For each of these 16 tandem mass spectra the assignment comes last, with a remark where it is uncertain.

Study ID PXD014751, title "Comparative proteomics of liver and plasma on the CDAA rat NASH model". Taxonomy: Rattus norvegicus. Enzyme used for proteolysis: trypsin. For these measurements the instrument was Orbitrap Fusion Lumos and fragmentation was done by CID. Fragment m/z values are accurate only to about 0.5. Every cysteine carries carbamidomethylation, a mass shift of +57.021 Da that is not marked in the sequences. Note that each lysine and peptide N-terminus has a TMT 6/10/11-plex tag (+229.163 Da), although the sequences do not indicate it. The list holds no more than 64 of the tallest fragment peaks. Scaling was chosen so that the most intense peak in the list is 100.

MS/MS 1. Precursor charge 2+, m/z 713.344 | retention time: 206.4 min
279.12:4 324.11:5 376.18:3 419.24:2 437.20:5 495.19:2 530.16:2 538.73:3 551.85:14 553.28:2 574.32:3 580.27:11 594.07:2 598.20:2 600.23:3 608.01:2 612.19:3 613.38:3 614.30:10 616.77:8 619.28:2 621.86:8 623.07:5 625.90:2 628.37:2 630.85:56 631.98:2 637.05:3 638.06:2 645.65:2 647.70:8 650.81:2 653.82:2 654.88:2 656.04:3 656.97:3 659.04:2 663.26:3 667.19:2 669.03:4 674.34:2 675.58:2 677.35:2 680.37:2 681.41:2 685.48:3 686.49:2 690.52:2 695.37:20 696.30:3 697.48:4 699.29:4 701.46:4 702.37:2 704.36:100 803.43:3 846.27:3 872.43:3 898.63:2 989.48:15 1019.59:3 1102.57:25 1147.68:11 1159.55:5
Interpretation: QGDTGDWIGTF (confident)
Modified residues: only the fixed ones
Molecular formula: C61[13C]4H93N14[15N]O21
Theoretical neutral mass: 1424.6775 Da
Intensity explained: 39%
Cleavage: one end was not made by the enzyme
Fragment matches:
324.11,y3 +GTF
437.20,y4 +I
803.43,b6
989.48,b7 +W
1102.57,b8 +I
1159.55,b9 +G
614.30,b4-NH3
704.36,precursor-H2O^2

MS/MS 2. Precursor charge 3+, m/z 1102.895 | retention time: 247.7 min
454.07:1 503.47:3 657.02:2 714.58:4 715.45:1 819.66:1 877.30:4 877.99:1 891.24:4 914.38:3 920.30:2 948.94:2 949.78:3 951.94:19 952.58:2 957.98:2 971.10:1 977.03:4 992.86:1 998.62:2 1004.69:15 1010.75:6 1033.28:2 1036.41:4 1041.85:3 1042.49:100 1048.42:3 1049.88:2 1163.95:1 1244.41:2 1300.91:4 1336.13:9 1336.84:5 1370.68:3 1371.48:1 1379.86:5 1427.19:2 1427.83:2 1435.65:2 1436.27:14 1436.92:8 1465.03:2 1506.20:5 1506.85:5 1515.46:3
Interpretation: GKYVVCFDPLDGSSNIDCLASIGTIF (probable)
Modified residues: only the fixed ones
Molecular formula: C142[13C]8H234N32[15N]2O45S2
Theoretical neutral mass: 3305.6718 Da
Intensity explained: 11%
Cleavage: one end was not made by the enzyme
Fragment matches:
503.47,b5^2
1427.83,b8 +CFD
714.58,b8^2
877.30,b11^2 +PLD
1336.13,b20^2
1435.65,b22^2 +SI
1506.85,b9-H2O

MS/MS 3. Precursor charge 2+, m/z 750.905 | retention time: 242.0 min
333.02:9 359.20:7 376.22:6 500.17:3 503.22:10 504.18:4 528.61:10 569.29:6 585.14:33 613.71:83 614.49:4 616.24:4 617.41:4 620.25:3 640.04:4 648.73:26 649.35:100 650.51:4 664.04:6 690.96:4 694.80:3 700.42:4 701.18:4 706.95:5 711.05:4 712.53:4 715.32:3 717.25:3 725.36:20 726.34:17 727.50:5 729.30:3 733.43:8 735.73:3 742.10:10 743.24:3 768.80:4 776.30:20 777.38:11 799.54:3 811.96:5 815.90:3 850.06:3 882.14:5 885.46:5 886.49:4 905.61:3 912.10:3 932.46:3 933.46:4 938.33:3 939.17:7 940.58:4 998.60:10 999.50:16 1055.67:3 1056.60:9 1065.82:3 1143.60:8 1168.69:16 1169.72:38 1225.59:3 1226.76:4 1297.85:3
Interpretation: EPLGVCLGIGAW (confident)
Modified residues: only the fixed ones
Molecular formula: C66[13C]4H110N15[15N]O18S
Theoretical neutral mass: 1499.8009 Da
Intensity explained: 22%
Cleavage: one end was not made by the enzyme
Fragment matches:
333.02,y3 +GAW
503.22,y5 +GI
616.24,y6 +L
776.30,y7 +C
932.46,y9 +GV
359.20,b1 +E
569.29,b3 +PL
725.36,b5 +GV
885.46,b6 +C
998.60,b7 +L
1055.67,b8 +G
1168.69,b9 +I
1225.59,b10 +G
742.10,precursor-H2O^2
504.18,y5+i
777.38,y7+i

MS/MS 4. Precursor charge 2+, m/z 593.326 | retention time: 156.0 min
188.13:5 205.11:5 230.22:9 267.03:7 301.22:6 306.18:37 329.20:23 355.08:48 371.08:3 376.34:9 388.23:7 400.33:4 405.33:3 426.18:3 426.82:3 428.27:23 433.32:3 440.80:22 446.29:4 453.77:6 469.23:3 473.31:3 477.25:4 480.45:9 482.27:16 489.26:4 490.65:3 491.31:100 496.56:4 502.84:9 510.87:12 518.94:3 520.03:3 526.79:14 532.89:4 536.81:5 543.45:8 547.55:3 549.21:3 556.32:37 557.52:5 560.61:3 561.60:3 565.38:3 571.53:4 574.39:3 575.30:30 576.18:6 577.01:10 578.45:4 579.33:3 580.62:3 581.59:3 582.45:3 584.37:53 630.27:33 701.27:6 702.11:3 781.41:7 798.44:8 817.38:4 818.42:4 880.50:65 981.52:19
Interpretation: GTPAPQVTW (confident)
Modified residues: only the fixed ones
Molecular formula: C52[13C]4H85N12[15N]O15
Theoretical neutral mass: 1184.6393 Da
Intensity explained: 37%
Cleavage: one end was not made by the enzyme
Fragment matches:
205.11,y1 +W
306.18,y2 +T
405.33,y3 +V
630.27,y5 +PQ
701.27,y6 +A
798.44,y7 +P
388.23,b2 +GT
556.32,b4 +PA
880.50,b7 +PQV
981.52,b8 +T
584.37,precursor-H2O^2
557.52,b4+i
702.11,y6+i

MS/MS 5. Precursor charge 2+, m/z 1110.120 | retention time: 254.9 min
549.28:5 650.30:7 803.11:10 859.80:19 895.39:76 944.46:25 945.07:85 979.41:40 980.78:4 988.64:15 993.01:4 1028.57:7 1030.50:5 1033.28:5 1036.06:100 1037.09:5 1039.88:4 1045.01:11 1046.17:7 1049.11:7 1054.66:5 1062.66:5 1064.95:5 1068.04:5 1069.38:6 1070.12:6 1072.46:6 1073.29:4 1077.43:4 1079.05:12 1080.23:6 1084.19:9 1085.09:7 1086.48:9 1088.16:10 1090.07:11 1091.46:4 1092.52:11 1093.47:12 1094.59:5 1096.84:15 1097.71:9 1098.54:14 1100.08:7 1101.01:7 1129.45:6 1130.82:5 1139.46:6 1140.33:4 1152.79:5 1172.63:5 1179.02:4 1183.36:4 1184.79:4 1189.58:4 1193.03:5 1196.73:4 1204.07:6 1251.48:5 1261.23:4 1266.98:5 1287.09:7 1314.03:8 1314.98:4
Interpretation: VGYTPGVLTDATAELAVSLL (possible)
Fragment matches:
549.28,b3 +VGY
650.30,b4 +T
988.64,a8

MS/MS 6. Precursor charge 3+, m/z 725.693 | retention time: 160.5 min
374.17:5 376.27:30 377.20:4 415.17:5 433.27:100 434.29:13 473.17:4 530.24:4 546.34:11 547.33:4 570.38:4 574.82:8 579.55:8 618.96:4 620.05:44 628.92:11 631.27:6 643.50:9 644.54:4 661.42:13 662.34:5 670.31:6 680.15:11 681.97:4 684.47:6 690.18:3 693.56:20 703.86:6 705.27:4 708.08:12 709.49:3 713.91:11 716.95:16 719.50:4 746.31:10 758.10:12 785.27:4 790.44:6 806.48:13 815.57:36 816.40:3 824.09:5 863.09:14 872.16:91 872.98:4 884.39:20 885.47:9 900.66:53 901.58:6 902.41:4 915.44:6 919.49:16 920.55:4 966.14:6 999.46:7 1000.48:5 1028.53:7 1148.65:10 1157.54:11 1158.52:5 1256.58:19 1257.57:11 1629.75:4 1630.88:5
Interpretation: no confident match

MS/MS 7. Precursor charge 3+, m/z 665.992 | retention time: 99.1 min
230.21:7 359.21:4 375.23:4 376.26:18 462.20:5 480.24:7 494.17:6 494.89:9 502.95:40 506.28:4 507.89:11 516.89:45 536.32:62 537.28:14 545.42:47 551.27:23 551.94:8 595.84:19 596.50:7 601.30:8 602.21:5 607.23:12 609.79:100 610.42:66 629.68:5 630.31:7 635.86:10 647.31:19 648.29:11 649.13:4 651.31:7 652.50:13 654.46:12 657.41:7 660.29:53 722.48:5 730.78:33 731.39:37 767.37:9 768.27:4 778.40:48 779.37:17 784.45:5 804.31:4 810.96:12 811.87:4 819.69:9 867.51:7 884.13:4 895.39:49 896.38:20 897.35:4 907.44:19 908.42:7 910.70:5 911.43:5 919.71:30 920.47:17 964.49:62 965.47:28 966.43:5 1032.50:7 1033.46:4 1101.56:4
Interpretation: EFTCQHGELECK (confident)
Modified residues: only the fixed ones
Molecular formula: C79[13C]8H136N20[15N]2O27S2
Theoretical neutral mass: 1994.9596 Da
Intensity explained: 65%
Cleavage: one end was not made by the enzyme
Fragment matches:
376.26,y1 +K
536.32,y2 +C
778.40,y4 +LE
907.44,y5 +E
964.49,y6 +G
1101.56,y7 +H
551.27,y7^2
819.69,y11^2
506.28,b2 +EF
607.23,b3 +T
767.37,b4 +C
895.39,b5 +Q
1032.50,b6 +H
516.89,b6^2
545.42,b7^2 +G
609.79,b8^2 +E
730.78,b10^2 +LE
810.96,b11^2 +C
647.31,y3-H2O
507.89,b6-H2O^2
657.41,b9-H2O^2
660.29,precursor-H2O^3
537.28,y2+i
768.27,b4+i
779.37,y4+i
896.38,b5+i
908.42,y5+i
965.47,y6+i
1033.46,b6+i

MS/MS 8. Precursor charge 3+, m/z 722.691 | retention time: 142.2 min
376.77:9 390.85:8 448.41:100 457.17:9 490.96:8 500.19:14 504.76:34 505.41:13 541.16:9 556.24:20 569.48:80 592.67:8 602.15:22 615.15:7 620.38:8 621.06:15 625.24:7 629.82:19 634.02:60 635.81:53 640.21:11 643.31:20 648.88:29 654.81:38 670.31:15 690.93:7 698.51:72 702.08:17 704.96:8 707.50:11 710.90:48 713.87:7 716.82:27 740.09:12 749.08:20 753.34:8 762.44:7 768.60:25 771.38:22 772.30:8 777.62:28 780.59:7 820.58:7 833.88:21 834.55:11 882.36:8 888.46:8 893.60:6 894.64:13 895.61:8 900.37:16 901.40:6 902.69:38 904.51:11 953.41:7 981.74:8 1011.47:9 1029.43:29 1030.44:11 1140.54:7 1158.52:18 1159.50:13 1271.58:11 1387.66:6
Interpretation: QVVSHDLEEETGLHTGW (confident)
Modified residues: only the fixed ones
Molecular formula: C92[13C]4H145N24[15N]O32
Theoretical neutral mass: 2165.0592 Da
Intensity explained: 71%
Cleavage: one end was not made by the enzyme
Fragment matches:
500.19,y4
670.31,y6 +GL
771.38,y7 +T
900.37,y8 +E
1029.43,y9 +E
1158.52,y10 +E
1271.58,y11 +L
457.17,b2 +QV
556.24,b3 +V
643.31,b4 +S
780.59,b5 +H
390.85,b5^2
448.41,b6^2 +D
504.76,b7^2 +L
569.48,b8^2 +E
634.02,b9^2 +E
698.51,b10^2 +E
749.08,b11^2 +T
777.62,b12^2 +G
833.88,b13^2 +L
902.69,b14^2 +H
602.15,b14^3
953.41,b15^2 +T
981.74,b16^2 +G
654.81,b16^3
882.36,y8-H2O
1140.54,y10-H2O
893.60,b14-H2O^2
635.81,b15^3 or y11^2
753.34,y7-H2O or y13-H2O^2
716.82,precursor-H2O^3
772.30,y7+i
901.40,y8+i
1030.44,y9+i
1159.50,y10+i

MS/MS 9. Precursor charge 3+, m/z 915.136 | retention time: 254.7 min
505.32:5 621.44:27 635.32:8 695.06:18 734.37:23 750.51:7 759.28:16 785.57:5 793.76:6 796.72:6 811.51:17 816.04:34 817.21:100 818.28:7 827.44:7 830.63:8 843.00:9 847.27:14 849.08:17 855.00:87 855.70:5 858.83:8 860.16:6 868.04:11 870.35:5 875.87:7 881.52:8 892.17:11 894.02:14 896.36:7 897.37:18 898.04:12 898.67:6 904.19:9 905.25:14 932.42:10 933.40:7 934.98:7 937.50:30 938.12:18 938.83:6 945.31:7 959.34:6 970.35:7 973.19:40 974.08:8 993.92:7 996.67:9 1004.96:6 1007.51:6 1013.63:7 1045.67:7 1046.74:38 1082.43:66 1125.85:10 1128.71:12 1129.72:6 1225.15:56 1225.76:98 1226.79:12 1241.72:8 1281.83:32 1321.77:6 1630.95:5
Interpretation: AGLTVNDIDIFEINEAFASQALY (probable)
Modified residues: only the fixed ones
Molecular formula: C122[13C]4H192N27[15N]O40
Theoretical neutral mass: 2742.3955 Da
Intensity explained: 40%
Cleavage: one end was not made by the enzyme
Fragment matches:
870.35,y8
785.57,b6
1013.63,b8 +DI
1128.71,b9 +D
1241.72,b10 +I
621.44,b10^2
695.06,b11^2 +F
759.28,b12^2 +E
1630.95,b13 +I
816.04,b13^2
937.50,b15^2 +NE
973.19,b16^2 +A
1046.74,b17^2 +F
1082.43,b18^2 +A
1125.85,b19^2 +S
1225.15,b21^2 +QA
1281.83,b22^2 +L
635.32,y6-NH3
996.67,b8-NH3
750.51,b12-H2O^2
1129.72,b9+i

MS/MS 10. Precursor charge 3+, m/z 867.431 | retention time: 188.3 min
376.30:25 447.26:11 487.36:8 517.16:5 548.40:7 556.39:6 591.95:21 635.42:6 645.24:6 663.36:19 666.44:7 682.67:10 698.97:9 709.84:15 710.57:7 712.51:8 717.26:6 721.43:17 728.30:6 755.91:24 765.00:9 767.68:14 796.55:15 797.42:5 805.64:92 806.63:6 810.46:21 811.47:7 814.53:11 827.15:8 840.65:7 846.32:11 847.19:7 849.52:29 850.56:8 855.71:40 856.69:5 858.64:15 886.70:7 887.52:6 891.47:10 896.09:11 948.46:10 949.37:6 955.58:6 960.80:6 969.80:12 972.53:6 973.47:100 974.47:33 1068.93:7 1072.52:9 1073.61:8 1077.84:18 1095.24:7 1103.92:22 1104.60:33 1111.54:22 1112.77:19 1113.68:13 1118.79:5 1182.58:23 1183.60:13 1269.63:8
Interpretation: IVDNGYGYASN(+0.98)GSVYFDTAK (probable)
Modified residues: deamidation on N11
Molecular formula: C112[13C]8H176N24[15N]2O38
Theoretical neutral mass: 2599.2848 Da
Intensity explained: 68%
Fragment matches:
376.30,y1 +K
447.26,y2 +A
548.40,y3 +T
663.36,y4 +D
810.46,y5 +F
973.47,y6 +Y
487.36,y6^2
1072.52,y7 +V
666.44,y10^2 +N(+0.98)GS
709.84,y11^2 +S
827.15,y13^2 +YA
855.71,y14^2 +G
728.30,b5
891.47,b6 +Y
948.46,b7 +G
1111.54,b8 +Y
1182.58,b9 +A
591.95,b9^2
1269.63,b10 +S
635.42,b10^2
721.43,b12^2 +N(+0.98)G
765.00,b13^2 +S
814.53,b14^2 +V
896.09,b15^2 +Y
969.80,b16^2 +F
1077.84,b18^2 +DT
955.58,y6-H2O
712.51,b12-H2O^2
755.91,b13-H2O^2
805.64,b14-H2O^2
811.47,y5+i
949.37,b7+i
974.47,y6+i
1073.61,y7+i
1183.60,b9+i

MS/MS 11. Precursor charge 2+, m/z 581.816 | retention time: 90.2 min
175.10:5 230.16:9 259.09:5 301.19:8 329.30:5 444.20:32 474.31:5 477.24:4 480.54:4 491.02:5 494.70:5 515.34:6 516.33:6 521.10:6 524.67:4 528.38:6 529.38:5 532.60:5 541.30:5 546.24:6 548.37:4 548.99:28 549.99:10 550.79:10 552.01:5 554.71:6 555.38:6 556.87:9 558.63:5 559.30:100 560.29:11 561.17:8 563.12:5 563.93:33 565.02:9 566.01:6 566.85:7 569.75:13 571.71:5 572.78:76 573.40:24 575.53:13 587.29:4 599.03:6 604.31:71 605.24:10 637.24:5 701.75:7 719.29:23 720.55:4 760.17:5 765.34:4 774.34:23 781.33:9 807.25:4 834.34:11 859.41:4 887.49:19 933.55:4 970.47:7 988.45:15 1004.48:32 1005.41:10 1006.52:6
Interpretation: VDDTNITR (confident)
Modified residues: only the fixed ones
Molecular formula: C45[13C]4H84N13[15N]O18
Theoretical neutral mass: 1161.6193 Da
Intensity explained: 53%
Cleavage: one end was not made by the enzyme
Fragment matches:
175.10,y1 +R
604.31,y5
719.29,y6 +D
834.34,y7 +D
329.30,b1 +V
444.20,b2 +D
559.30,b3 +D
774.34,b5 +TN
887.49,b6 +I
988.45,b7 +T
259.09,y2-NH3
587.29,y5-NH3
541.30,b3-H2O
970.47,b7-H2O
301.19,a1
859.41,a6
572.78,precursor-H2O^2
560.29,b3+i
605.24,y5+i

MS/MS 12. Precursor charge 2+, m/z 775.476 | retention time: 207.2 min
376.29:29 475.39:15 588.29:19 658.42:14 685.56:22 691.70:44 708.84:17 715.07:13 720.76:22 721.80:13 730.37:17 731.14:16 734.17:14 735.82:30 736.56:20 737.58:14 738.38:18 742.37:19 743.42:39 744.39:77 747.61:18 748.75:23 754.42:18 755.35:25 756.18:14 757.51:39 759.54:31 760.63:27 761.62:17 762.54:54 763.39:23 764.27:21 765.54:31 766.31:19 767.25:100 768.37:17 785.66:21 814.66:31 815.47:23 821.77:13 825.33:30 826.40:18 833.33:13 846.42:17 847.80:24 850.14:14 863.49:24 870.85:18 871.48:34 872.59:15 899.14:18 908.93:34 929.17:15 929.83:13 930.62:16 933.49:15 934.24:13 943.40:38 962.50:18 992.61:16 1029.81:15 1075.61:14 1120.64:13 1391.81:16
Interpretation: PFNVQFLVK (confident)
Modified residues: only the fixed ones
Molecular formula: C70[13C]8H122N14[15N]2O16
Theoretical neutral mass: 1548.9434 Da
Intensity explained: 8%
Cleavage: one end was not made by the enzyme
Fragment matches:
376.29,y1 +K
475.39,y2 +V
863.49,y5 +QFL
1075.61,b7
588.29,b3 or y3
962.50,b6 or y6

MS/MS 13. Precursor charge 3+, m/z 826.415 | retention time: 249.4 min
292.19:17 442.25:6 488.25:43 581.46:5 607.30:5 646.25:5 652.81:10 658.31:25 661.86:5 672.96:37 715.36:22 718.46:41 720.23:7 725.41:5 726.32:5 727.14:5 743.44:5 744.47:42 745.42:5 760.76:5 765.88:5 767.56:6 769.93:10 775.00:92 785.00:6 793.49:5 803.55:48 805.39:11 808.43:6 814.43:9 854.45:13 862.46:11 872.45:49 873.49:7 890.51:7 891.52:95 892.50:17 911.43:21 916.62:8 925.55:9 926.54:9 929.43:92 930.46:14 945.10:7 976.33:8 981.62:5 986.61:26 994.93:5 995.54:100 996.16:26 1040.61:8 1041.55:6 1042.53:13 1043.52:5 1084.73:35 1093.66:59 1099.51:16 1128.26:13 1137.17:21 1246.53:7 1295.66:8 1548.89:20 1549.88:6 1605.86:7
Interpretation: CIQIFPSSCLLGPEGTPVSW (probable)
Modified residues: only the fixed ones
Molecular formula: C109[13C]4H174N25[15N]O32S2
Theoretical neutral mass: 2476.2333 Da
Intensity explained: 74%
Cleavage: one end was not made by the enzyme
Fragment matches:
292.19,y2 +SW
488.25,y4 +PV
646.25,y6 +GT
872.45,y8 +PE
929.43,y9 +G
1042.53,y10 +L
744.47,b4
891.52,b5 +F
661.86,b9^2
718.46,b10^2 +L
1548.89,b11 +L
775.00,b11^2
1605.86,b12 +G
803.55,b12^2
916.62,b14^2 +PE
945.10,b15^2 +G
995.54,b16^2 +T
1093.66,b18^2 +PV
1137.17,b19^2 +S
854.45,y8-H2O
911.43,y9-H2O
785.00,y15-H2O^2
765.88,b11-H2O^2
986.61,b16-H2O^2
1084.73,b18-H2O^2
1128.26,b19-H2O^2
745.42,b4+i
892.50,b5+i
930.46,y9+i
1043.52,y10+i
1549.88,b11+i

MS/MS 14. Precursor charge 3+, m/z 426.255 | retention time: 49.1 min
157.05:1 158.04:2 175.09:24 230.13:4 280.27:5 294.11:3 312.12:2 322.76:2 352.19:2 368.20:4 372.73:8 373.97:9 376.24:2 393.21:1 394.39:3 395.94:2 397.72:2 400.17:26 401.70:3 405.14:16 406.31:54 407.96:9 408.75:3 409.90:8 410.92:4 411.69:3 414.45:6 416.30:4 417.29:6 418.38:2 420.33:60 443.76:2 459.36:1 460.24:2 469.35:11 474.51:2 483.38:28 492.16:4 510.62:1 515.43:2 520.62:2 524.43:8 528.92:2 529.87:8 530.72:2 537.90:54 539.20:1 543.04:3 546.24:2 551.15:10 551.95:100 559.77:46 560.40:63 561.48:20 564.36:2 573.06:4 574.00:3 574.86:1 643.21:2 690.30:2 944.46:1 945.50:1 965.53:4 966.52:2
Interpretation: KGSSFHR (confident)
Modified residues: only the fixed ones
Molecular formula: C51[13C]8H95N15[15N]2O14
Theoretical neutral mass: 1275.7453 Da
Intensity explained: 35%
Cleavage: one end was not made by the enzyme
Fragment matches:
175.09,y1 +R
312.12,y2 +H
230.13,y3^2 +F
546.24,y4 +S
690.30,y6 +GS
409.90,b4^2
965.53,b5 +F
483.38,b5^2
551.95,b6^2 +H
420.33,precursor-H2O^3
966.52,b5+i

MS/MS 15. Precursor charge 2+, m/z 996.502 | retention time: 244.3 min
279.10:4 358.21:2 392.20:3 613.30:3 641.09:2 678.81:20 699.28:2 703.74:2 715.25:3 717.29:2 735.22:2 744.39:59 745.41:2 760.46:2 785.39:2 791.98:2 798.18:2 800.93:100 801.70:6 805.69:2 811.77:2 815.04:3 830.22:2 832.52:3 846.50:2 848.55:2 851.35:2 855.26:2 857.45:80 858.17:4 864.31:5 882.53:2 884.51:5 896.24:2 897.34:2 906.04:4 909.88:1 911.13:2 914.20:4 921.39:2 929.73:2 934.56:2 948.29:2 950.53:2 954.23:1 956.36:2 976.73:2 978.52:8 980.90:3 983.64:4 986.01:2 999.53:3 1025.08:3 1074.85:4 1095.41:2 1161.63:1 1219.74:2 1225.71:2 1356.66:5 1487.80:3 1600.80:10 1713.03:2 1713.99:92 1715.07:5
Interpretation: VVENNVDPEMMLLPY (confident)
Modified residues: only the fixed ones
Molecular formula: C86[13C]4H143N18[15N]O27S2
Theoretical neutral mass: 1990.9947 Da
Intensity explained: 30%
Cleavage: one end was not made by the enzyme
Fragment matches:
279.10,y2 +PY
392.20,y3 +L
785.39,b5
884.51,b6 +V
999.53,b7 +D
1356.66,b10 +PEM
678.81,b10^2
1487.80,b11 +M
1600.80,b12 +L
1713.99,b13 +L
1715.07,b13+i

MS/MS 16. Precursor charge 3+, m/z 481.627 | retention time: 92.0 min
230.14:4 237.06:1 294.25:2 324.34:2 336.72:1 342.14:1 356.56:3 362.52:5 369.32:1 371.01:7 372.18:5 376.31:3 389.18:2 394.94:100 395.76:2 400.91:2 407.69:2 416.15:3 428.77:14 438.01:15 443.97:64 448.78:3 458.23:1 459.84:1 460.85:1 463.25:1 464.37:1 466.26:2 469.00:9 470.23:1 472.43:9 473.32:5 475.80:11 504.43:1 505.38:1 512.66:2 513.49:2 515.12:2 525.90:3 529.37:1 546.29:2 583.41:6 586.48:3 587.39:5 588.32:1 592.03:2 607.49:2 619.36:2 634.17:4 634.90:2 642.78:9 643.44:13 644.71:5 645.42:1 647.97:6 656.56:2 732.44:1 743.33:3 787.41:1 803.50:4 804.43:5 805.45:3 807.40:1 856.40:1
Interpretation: EIDLRNPK (confident)
Modified residues: only the fixed ones
Molecular formula: C58[13C]8H113N15[15N]2O18
Theoretical neutral mass: 1441.8659 Da
Intensity explained: 10%
Cleavage: one end was not made by the enzyme
Fragment matches:
376.31,y1 +K
472.43,b2 +EI
428.77,y5^2 or b5^2
475.80,precursor-H2O^3